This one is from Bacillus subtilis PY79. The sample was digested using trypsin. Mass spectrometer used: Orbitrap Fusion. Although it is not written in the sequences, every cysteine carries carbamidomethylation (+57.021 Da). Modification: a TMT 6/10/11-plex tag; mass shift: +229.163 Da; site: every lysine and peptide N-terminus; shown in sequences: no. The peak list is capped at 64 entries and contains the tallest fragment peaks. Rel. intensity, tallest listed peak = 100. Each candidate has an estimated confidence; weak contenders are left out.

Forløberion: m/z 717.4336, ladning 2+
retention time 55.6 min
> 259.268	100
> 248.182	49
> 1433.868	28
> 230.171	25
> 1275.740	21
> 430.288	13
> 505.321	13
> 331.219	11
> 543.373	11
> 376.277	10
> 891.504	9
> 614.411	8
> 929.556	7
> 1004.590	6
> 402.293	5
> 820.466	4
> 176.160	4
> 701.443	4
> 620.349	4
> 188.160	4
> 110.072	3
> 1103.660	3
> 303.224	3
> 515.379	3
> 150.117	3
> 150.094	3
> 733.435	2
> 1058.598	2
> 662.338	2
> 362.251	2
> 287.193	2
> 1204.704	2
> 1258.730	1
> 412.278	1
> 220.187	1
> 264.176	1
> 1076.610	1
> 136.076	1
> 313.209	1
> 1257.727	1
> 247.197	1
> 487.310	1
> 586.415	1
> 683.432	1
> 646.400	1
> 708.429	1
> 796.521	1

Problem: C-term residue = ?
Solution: The residue is lysine (K).

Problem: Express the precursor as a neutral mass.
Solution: In daltons, 1432.853, from (m/z − 1.00728) × 2.

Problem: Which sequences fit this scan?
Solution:
1) TVIASLDEK [0.99]

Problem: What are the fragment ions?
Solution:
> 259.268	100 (none)
> 248.182	49 (none)
> 1433.868	28 (precursor+)
> 230.171	25 (intact tag)
> 1275.740	21 (none)
> 430.288	13 (b2+)
> 505.321	13 (y2+)
> 331.219	11 (b1+)
> 543.373	11 (b3+)
> 376.277	10 (y1+)
> 891.504	9 (y6+)
> 614.411	8 (b4+)
> 929.556	7 (b7+)
> 1004.590	6 (y7+)
> 402.293	5 (a2+)
> 820.466	4 (y5+)
> 176.160	4 (none)
> 701.443	4 (b5+)
> 620.349	4 (y3+)
> 188.160	4 (none)
> 110.072	3 (none)
> 1103.660	3 (y8+)
> 303.224	3 (a1+)
> 515.379	3 (a3+)
> 150.117	3 (none)
> 150.094	3 (none)
> 733.435	2 (y4+)
> 1058.598	2 (b8+)
> 662.338	2 (none)
> 362.251	2 (none)
> 287.193	2 (none)
> 1204.704	2 (none)
> 1258.730	1 (none)
> 412.278	1 (b2-H2O+)
> 220.187	1 (none)
> 264.176	1 (none)
> 1076.610	1 (none)
> 136.076	1 (none)
> 313.209	1 (none)
> 1257.727	1 (none)
> 247.197	1 (none)
> 487.310	1 (y2-H2O+)
> 586.415	1 (a4+)
> 683.432	1 (b5-H2O+)
> 646.400	1 (none)
> 708.429	1 (precursor-H2O++)
> 796.521	1 (b6-H2O+)

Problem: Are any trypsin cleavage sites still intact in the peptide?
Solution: None present.

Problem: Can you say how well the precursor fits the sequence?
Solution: The calculated m/z is 717.4344, so the error is -1.1 ppm.

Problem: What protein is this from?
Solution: Uncharacterized sugar epimerase YhfK (yhfK, O07609), residues 183 to 191.